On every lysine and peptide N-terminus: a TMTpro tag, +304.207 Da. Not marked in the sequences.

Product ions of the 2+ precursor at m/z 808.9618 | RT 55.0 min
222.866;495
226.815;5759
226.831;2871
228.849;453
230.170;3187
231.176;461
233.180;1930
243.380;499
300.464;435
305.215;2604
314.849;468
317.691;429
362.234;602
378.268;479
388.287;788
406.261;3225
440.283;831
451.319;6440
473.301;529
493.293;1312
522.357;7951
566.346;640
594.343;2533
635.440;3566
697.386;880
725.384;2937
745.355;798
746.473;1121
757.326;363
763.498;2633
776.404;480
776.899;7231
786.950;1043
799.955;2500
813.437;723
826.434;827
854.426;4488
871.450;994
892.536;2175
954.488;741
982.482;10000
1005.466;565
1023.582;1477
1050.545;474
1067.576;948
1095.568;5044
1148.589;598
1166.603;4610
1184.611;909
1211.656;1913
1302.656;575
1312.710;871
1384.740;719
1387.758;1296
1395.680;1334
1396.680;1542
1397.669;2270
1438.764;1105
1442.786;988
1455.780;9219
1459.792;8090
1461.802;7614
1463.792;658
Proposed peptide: TSTMEQIAK
Confidence: 99%
Modified residues: only the fixed ones; Molecular formula: C57[13C]14H123N13[15N]4O22S; Matched intensity: 51%; Bond coverage: 8 of 8; Organism: Bdellovibrio bacteriovorus; Measured neutral mass: 1615.909 Da; Stretches of unproven order: none
Fragment assignments: 305.215 -> intact tag; 378.268 -> a1; 406.261 -> b1; 451.319 -> y1; 493.293 -> b2; 522.357 -> y2; 566.346 -> a3; 594.343 -> b3; 635.440 -> y3; 697.386 -> a4; 725.384 -> b4; 746.473 -> y4-NH3; 763.498 -> y4; 799.955 -> p-H2O 2+; 826.434 -> a5; 854.426 -> b5; 892.536 -> y5; 954.488 -> a6; 982.482 -> b6; 1023.582 -> y6; 1067.576 -> a7; 1095.568 -> b7; 1148.589 -> b8-H2O; 1166.603 -> b8; 1211.656 -> y8

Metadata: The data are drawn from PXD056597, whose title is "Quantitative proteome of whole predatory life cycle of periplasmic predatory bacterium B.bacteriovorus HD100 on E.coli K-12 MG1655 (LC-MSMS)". Sample: Bdellovibrio bacteriovorus HD100. Conditions of this sample: strain: HD100 and K-12 MG1655; material: cell pellet; genotype: wild type; medium: Ca/HEPES buffer. The digestion used trypsin. For these measurements the instrument was Orbitrap Fusion Lumos.